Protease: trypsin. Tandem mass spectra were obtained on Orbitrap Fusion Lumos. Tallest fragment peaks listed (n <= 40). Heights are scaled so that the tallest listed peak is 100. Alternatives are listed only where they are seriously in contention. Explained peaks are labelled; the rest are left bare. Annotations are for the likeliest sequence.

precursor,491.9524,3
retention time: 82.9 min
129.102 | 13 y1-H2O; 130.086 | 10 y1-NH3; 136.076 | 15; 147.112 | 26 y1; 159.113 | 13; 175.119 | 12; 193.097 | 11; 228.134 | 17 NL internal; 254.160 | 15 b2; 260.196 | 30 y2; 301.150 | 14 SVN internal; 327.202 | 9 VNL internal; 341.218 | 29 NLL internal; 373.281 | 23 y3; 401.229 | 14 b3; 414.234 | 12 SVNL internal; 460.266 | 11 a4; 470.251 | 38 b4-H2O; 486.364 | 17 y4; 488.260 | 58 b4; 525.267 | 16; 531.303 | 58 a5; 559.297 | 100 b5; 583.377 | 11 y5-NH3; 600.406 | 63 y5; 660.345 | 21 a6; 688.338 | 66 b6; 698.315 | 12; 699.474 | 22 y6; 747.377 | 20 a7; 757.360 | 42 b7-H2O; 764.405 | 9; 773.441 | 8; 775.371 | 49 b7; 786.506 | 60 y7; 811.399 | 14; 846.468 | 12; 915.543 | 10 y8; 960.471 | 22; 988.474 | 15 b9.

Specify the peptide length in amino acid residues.
It contains 13 residues.

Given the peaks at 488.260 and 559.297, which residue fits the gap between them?
Gap: 71.037 | Match: alanine (A) | Residue mass: 71.037

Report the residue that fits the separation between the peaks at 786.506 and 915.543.
They sit 129.037 apart, and that matches glutamate (E) (residue mass 129.043).

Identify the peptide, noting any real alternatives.
RPFSAESVNLLLK - 0.99

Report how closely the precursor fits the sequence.
Theory gives m/z 491.9523; the error is then +0.2 ppm.